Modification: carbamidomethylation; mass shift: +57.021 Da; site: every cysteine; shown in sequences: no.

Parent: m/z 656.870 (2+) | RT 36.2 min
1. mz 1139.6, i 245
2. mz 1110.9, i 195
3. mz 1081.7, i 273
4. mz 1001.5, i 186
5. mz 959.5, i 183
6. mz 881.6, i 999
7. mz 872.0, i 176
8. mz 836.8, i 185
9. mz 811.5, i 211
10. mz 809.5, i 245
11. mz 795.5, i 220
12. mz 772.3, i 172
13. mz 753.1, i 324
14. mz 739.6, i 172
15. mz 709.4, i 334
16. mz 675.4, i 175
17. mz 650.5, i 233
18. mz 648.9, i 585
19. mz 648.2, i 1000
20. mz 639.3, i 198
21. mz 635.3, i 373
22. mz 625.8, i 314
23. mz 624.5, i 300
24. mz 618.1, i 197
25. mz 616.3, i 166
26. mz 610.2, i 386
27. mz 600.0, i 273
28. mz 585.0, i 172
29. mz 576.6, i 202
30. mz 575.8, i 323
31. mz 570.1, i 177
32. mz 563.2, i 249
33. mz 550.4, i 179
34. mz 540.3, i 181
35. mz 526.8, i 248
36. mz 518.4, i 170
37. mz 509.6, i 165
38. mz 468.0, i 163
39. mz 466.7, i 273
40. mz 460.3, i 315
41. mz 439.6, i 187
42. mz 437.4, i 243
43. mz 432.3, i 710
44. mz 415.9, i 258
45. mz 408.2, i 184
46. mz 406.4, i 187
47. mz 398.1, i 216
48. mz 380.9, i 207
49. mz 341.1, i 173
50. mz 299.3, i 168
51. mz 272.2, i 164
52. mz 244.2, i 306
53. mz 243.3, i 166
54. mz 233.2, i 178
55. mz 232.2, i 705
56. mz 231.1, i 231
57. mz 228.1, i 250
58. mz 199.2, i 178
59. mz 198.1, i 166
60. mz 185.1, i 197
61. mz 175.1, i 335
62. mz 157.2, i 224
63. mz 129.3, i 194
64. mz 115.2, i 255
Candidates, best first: {"RIGALVVGDAEGR": "99%"}
Mods: none; Elemental formula: C55H97N19O18; Matched intensity: 34%; Protein match: CBS domain-containing protein (KEC54_12770, A0AAX3WL81); Location: 34-46
Labelled peaks: 175.1 [y1] | 232.2 [y2] | 432.3 [y4] | 398.1 [b4] | 610.2 [b6] | 709.4 [b7] | 881.6 [b9] | 1081.7 [b11] | 157.2 [y1-H2O] | 1139.6 [y12-NH3] | 129.3 [a1] | 299.3 [a3] | 648.2 [p-H2O++]

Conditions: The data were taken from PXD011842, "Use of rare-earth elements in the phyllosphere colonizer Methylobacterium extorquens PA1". Origin (species): Methylorubrum extorquens PA1. Sample conditions: strain: PA1; material: bacterial cells. The digestion used trypsin. Recorded with HCD fragmentation (instrument: Orbitrap Fusion). Low-resolution MS/MS; allow 0.5 m/z on fragment masses.